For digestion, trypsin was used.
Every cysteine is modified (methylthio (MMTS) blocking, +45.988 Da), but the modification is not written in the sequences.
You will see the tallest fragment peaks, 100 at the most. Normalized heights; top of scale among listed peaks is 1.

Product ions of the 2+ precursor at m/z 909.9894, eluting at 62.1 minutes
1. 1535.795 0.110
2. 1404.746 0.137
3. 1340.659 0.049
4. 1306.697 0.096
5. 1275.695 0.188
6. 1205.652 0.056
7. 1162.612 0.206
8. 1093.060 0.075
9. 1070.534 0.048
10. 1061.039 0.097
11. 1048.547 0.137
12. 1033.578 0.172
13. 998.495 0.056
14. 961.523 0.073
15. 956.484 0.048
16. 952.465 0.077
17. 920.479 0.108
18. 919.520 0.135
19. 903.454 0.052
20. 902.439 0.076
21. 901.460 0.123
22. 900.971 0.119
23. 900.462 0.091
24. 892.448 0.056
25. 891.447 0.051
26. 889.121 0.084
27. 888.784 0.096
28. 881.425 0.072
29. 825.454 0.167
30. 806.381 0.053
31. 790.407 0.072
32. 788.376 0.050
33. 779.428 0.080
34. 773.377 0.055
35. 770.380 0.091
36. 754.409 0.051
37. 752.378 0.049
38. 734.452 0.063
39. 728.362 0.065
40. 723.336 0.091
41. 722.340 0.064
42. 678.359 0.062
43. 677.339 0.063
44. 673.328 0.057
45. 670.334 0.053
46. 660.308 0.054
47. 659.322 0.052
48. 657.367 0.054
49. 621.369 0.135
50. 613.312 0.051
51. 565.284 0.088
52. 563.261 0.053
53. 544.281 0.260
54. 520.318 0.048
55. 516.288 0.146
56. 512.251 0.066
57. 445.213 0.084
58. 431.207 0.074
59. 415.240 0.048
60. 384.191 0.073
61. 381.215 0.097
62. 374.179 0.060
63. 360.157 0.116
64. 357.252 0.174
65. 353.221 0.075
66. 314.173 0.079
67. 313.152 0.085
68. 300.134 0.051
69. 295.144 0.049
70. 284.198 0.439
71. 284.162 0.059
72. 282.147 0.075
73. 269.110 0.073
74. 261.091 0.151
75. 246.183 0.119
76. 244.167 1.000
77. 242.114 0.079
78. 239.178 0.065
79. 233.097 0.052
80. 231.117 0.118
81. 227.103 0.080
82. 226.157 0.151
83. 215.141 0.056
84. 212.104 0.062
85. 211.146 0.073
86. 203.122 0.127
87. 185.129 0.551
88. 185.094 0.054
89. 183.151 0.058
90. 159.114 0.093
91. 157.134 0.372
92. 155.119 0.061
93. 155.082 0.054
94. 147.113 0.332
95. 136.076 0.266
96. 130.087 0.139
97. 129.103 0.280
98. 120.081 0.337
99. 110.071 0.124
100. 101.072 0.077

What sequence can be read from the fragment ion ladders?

Precursor record: m/z 909.9894 | charge 2+ | neutral mass 1817.964 Da.

y ladder (C-terminus first), start = water + proton (19.018):
y1 147.113: +128.095 = K
y2 244.167: +97.054 = P
y3 357.252: +113.085 = L/I
y4 520.318: +163.066 = Y
y5 621.369: +101.051 = T
y6 734.452: +113.083 = L/I
y8 919.520: +185.068 = a gap consistent with A + N, or G + Q
y9 1033.578: +114.058 = N
y10 1162.612: +129.034 = E
y11 1275.695: +113.083 = L/I
y12 1404.746: +129.051 = E
y13 1535.795: +131.049 = M
How far from the last y ion to MH+? 283.18 = an unassigned stretch

b ions: N-terminus first, starting mass one proton (1.007):
b2 185.129: +184.122 = a gap consistent with A + L/I
b3 284.198: +99.069 = V
b4 415.240: +131.042 = M
b5 544.281: +129.041 = E
b6 657.367: +113.086 = L/I
b8 900.462: +243.095 = a gap consistent with D + Q, or E + N, or G + W

Reading, N- to C-terminus: {184.122}VMELEN{185.068}LTYLPK (unresolved stretches are given as masses). L stands for leucine or isoleucine, which have the same mass.

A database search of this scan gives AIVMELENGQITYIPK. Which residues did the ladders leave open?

The gap of 184.122 is AI, calculated 184.121.
The gap of 185.068 is GQ, calculated 185.080.
Whole peptide: calculated 1817.960 Da, measured 1817.964.

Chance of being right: 0.99
Fragment matches: 101.072 imm(Q), 129.103 y1-H2O, 130.087 y1-NH3, 136.076 imm(Y), 147.113 y1, 157.134 a2, 183.151 int. IP-CO, 185.129 b2, 203.122 int. VM-CO, 211.146 int. IP, 215.141 int. IT, 226.157 y2-H2O, 231.117 int. VM, 233.097 int. ME-CO, 244.167 y2, 261.091 int. ME, 284.198 b3, 300.134 int. NGQ, 357.252 y3, 374.179 int. MEL, 415.240 b4, 516.288 a5, 520.318 y4, 544.281 b5, 621.369 y5, 657.367 b6, 734.452 y6, 900.462 b8, 900.971 precursor-H2O++, 901.460 precursor-NH3++, 919.520 y8, 1033.578 y9, 1162.612 y10, 1275.695 y11, 1404.746 y12, 1535.795 y13